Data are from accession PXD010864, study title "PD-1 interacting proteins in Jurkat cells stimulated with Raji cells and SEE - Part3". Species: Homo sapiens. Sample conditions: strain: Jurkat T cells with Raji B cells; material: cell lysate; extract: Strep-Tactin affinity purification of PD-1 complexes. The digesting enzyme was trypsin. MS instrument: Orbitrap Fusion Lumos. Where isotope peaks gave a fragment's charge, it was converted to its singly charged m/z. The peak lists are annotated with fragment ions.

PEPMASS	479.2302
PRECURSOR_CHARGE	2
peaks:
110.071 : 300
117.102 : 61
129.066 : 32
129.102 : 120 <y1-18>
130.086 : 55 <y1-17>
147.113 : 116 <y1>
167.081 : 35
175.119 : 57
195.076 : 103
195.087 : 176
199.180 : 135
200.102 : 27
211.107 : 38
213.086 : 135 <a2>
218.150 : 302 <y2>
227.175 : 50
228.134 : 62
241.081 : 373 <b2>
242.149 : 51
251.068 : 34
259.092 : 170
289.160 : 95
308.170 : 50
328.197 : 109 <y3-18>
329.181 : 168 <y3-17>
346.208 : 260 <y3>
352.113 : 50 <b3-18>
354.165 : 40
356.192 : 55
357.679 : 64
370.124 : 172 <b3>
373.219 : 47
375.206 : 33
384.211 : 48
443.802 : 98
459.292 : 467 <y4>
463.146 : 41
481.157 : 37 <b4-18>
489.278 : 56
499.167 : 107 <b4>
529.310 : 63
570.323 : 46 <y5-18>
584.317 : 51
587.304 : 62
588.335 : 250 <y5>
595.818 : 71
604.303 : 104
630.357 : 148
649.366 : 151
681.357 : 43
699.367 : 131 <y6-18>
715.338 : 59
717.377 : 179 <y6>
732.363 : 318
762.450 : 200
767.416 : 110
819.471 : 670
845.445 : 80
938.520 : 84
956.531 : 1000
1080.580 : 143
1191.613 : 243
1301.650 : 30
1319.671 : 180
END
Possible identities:
* [Gln->pyro-Glu]-QEEELQAK (near certain)
Chemical formula: C40H64N10O17; Calculated monoisotopic mass: 956.4451 Da; Error: +0.8 ppm; Share of listed intensity explained: 35%; Cleavages seen: 6 of 7; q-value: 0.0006; Protein match: Myosin-10 (MYH10, P35580); Taxon: Homo sapiens; Observed mass: 956.446 Da; Order not fixed by the main ion series: Q1-E2